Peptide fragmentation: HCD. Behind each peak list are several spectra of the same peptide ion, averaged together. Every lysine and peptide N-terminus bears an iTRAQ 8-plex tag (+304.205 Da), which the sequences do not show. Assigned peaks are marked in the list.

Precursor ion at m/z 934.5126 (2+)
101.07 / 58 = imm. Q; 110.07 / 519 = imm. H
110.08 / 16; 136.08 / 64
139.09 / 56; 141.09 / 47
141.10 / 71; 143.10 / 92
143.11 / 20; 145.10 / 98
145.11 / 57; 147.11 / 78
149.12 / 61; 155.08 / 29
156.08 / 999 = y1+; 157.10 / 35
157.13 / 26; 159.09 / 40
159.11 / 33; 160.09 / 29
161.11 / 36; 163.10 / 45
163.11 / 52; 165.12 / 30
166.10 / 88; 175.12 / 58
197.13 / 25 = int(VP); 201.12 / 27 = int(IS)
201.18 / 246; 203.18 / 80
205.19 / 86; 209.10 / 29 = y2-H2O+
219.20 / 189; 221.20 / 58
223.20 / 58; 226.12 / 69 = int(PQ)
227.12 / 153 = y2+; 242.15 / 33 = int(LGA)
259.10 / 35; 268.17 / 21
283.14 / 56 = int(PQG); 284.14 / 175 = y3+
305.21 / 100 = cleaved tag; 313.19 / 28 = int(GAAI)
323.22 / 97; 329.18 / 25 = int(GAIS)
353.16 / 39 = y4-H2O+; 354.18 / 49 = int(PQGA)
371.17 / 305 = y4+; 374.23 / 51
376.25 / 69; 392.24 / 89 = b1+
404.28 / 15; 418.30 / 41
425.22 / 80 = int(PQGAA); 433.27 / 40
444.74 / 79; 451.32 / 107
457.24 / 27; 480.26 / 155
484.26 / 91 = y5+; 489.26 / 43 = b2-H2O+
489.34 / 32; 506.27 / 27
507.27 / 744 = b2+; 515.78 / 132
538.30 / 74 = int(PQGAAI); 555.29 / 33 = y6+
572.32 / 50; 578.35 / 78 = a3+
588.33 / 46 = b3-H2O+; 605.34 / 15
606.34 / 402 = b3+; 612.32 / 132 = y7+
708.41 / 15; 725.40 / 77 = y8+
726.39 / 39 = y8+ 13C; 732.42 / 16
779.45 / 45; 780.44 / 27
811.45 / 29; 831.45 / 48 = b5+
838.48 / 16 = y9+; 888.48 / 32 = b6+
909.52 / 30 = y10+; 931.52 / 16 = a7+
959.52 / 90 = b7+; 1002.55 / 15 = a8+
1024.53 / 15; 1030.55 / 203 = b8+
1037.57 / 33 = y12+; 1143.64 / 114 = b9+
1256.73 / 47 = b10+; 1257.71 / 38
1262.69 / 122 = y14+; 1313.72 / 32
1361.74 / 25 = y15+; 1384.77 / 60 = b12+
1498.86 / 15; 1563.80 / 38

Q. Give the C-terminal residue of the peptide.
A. Residue: histidine (H).

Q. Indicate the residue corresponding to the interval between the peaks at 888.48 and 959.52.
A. Subtraction gives 71.04, which matches the residue mass of alanine (A) (71.04).

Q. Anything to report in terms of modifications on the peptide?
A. No, nothing to report.

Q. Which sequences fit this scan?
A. SDVPQGAAILGAISGAH
Probability correct: 99%
Competing matches: none close

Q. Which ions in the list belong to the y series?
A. y1, y2, y3, y4, y5, y6, y7, y8, y9, y10, y12, y14 and y15.

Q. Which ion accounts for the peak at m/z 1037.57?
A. It is y12+ at m/z 1037.57: the last 12 residues (GAAILGAISGAH), charge 1+.

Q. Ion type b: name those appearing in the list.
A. b1, b2, b3, b5, b6, b7, b8, b9, b10 and b12.

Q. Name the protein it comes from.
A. Fructose-bisphosphate aldolase class 2 (fbaA, P0AB71), residues 76 to 92.